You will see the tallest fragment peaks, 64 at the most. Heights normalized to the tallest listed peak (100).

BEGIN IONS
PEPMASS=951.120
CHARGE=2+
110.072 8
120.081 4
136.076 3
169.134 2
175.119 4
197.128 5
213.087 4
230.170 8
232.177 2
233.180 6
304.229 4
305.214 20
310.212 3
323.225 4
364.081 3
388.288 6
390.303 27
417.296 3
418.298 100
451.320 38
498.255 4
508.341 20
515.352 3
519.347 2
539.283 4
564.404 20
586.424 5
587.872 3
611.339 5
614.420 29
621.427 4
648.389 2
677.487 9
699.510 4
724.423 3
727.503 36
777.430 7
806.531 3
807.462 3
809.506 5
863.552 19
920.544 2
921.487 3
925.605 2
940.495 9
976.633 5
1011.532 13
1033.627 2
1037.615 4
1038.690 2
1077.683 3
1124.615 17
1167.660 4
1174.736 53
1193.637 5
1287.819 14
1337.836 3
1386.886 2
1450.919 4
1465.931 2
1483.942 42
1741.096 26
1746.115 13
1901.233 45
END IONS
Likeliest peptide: (tmtpro)-LPVLPTIGEIIK(tmtpro) [confident]
Elemental formula: C78[13C]14H159N15[15N]4O22; Theoretical neutral mass: 1900.2258 Da; Cleavages seen: 11 of 11; Organism: Python bivittatus; Precursor neutral mass: 1900.225 Da
Peak labels: int PV-CO = 169.134, int PV = 197.128, cleaved tag = 305.214, int PVL = 310.212, a1 = 390.303, b1 = 418.298, y1 = 451.320, int PTIGE = 498.255, b2 = 515.352, y2 = 564.404, a3 = 586.424, y8++ = 587.872, int PTIGEI = 611.339, b3 = 614.420, y3 = 677.487, a4 = 699.510, b4 = 727.503, y4 = 806.531, y5 = 863.552, b6 = 925.605, y6 = 976.633, b7 = 1038.690, y7 = 1077.683, y8 = 1174.736, y9 = 1287.819, b10 = 1337.836, y10 = 1386.886, b11 = 1450.919, y11-H2O = 1465.931, y11 = 1483.942, prec = 1901.233

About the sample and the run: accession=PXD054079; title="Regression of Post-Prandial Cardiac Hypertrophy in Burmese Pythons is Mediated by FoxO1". This sample is of Python bivittatus origin. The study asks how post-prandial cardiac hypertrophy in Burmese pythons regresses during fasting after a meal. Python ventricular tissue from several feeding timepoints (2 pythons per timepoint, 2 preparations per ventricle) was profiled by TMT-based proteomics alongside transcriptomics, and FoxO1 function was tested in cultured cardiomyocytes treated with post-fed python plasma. Recorded for this sample: material: heart ventricle tissue; mixed: pooled feeding timepoints (TMT multiplex). The protein sample was treated with trypsin for digestion. Data acquired on Q Exactive HF-X. Fragments with a clear isotope pattern were recalculated as singly charged ions.